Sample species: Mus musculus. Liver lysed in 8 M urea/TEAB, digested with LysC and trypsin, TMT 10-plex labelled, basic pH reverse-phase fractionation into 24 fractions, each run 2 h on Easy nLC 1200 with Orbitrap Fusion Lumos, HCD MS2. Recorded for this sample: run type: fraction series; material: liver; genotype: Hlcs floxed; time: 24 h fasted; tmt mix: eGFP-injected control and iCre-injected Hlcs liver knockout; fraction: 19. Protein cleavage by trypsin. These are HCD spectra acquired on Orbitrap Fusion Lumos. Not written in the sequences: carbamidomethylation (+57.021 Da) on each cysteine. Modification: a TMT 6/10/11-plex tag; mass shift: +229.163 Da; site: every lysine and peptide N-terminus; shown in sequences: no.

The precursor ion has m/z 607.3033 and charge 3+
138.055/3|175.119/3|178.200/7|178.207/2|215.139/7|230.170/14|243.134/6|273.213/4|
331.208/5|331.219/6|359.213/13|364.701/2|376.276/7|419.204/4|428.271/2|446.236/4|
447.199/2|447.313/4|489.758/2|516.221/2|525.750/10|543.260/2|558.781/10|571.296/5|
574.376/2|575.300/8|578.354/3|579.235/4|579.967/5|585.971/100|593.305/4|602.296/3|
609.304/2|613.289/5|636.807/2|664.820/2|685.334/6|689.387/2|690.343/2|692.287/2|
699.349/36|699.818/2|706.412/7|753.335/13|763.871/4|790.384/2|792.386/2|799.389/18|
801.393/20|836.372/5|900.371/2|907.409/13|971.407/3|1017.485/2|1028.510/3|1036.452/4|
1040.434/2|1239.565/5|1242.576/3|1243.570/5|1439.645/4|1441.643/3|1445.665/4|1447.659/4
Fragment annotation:
m/z 376.276: y(1)
m/z 447.313: y(2)
m/z 578.354: y(3)
m/z 706.412: y(4)
m/z 1017.485: y(7)
m/z 558.781: y(8)²⁺
m/z 609.304: y(9)²⁺
m/z 359.213: b(1)
m/z 689.387: y(4)-NH3
m/z 331.219: a(1)
m/z 428.271: a(2)
m/z 585.971: precursor-CH4SO³⁺
m/z 230.170: whole tag
Match: EPM[Oxidation]TVSSDQMAK and a sodium ion in place of a proton (+21.982 Da), position not fixed by the fragments - tentative, 40%